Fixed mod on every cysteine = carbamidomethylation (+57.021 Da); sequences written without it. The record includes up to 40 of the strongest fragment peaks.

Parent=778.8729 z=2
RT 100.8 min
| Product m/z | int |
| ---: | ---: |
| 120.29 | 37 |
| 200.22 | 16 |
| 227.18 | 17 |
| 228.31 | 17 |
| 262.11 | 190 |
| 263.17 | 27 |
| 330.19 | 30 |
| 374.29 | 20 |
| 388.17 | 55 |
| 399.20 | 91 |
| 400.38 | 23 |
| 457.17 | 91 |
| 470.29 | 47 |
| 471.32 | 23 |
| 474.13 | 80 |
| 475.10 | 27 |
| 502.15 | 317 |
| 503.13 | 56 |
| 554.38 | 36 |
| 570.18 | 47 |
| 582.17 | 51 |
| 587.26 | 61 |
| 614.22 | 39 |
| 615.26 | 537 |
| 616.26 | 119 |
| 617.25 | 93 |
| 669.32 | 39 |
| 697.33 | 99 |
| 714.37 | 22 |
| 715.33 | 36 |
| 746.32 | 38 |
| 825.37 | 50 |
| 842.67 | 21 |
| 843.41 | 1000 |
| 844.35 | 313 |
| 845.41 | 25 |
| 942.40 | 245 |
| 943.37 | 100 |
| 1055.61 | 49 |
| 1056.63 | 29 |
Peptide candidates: {"QQMNLVPEFAHDK": 0.90}
Modified residues: none
Monoisotopic mass: 1555.7453 Da
Error: -9.0 ppm
Bonds covered: 9 of 12
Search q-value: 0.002
Measured neutral mass: 1555.731 Da
Specificity: one end was not made by the enzyme
Order not fixed by the main ion series: Q1-M3, D12-K13
Assigned peaks: 262.11 [y2] | 388.17 [b3] | 399.20 [y3] | 400.38 [y3 isotope] | 470.29 [y4] | 474.13 [a4] | 502.15 [b4] | 503.13 [b4 isotope] | 587.26 [a5] | 615.26 [b5] | 616.26 [b5 isotope] | 617.25 [y5] | 697.33 [b6-NH3] | 714.37 [b6] | 746.32 [y6] | 825.37 [y7-H2O] | 843.41 [y7] | 844.35 [y7 isotope] | 942.40 [y8] | 943.37 [y8 isotope] | 1055.61 [y9] | 1056.63 [y9 isotope]

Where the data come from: Organism(s): Danio rerio. The study characterises extracellular vesicles (exosomes) in zebrafish using CD63-pHluorin as a marker. EVs from cultured zebrafish fibroblasts were profiled first. Then EVs from dissociated 3 dpf embryos expressing CD63-pHluorin in the yolk syncytial layer were enriched by GFP-trap and compared with a background pull-down from non-expressing control embryos. Digest: trypsin. Tandem mass spectra were obtained on LTQ Orbitrap by means of HCD fragmentation. Fragment masses are of low resolution, good to about 0.5 m/z.